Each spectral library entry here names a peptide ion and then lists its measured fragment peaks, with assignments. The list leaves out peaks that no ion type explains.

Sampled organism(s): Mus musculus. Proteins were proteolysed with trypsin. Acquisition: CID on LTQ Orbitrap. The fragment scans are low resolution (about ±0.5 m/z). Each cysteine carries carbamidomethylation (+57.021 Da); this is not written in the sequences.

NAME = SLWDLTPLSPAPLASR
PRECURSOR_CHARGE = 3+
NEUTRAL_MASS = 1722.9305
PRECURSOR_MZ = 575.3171
Product m/z & Abund & ion \\
505.0 & 100 & y10²⁺ \\
356.4 & 84 & y7²⁺ \\
762.6 & 76 & y14²⁺ \\
711.6 & 59 & y7 \\
716.5 & 49 & b6 \\
543.3 & 47 & y5 \\
555.5 & 39 & y11²⁺ \\
507.3 & 22 & b9²⁺ \\
798.5 & 20 & y8 \\
614.7 & 20 & y6 \\
1013.6 & 19 & b9 \\
498.4 & 16 & b9-H2O²⁺ \\
272.5 & 15 & y5²⁺ \\
712.5 & 13 & y7+i \\
926.7 & 11 & b8 \\
813.5 & 10 & b7 \\
Match confidence: 99%